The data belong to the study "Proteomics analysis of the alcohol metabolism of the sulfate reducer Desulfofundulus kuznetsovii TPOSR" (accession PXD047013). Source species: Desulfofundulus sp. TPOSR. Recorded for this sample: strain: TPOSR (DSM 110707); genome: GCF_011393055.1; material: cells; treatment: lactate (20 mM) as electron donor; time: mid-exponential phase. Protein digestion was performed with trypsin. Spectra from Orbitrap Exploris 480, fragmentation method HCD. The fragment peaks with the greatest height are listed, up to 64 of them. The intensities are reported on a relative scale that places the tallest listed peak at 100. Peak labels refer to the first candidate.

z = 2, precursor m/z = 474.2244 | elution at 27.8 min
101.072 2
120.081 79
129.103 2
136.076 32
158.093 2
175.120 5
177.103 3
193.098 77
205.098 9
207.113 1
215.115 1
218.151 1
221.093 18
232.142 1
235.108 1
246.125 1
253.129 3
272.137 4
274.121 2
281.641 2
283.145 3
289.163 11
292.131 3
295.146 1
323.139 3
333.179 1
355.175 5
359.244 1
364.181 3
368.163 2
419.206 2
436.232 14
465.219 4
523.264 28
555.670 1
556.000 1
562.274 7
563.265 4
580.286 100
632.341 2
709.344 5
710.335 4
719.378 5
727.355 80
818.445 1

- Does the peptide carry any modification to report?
  Modifications to report: none.

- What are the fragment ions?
  175.120 -> y1; 232.142 -> y2; 289.163 -> y3; 436.232 -> y4; 523.264 -> y5; 580.286 -> y6; 727.355 -> y7; 364.181 -> y7²⁺; 221.093 -> b2; 368.163 -> b3; 158.093 -> y1-NH3; 215.115 -> y2-NH3; 272.137 -> y3-NH3; 419.206 -> y4-NH3; 253.129 -> y5-H2O²⁺; 562.274 -> y6-H2O; 563.265 -> y6-NH3; 281.641 -> y6-H2O²⁺; 709.344 -> y7-H2O; 710.335 -> y7-NH3; 355.175 -> y7-H2O²⁺; 193.098 -> a2; 465.219 -> prec-H2O²⁺; 177.103 -> internal FG-CO; 205.098 -> internal FG; 207.113 -> internal SF-CO; 235.108 -> internal SF; 274.121 -> internal FGS-H2O; 292.131 -> internal FGS; 120.081 -> immonium F; 136.076 -> immonium Y

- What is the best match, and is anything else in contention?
  GYFGSFGGR
Confidence: 0.99

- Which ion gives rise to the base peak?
  That peak, m/z 580.286, is y6: the last 6 residues (GSFGGR), charge 1+.

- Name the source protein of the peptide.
  Tryptophan synthase beta chain (trpB, A0A1M6HGP1, Desulfofundulus thermosubterraneus), residues 8 to 16.

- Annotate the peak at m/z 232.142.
  The ion y2 gives the peak at m/z 232.142; it corresponds to the last 2 residues (GR), charge 1+.

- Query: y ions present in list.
  y1, y2, y3, y4, y5, y6 and y7.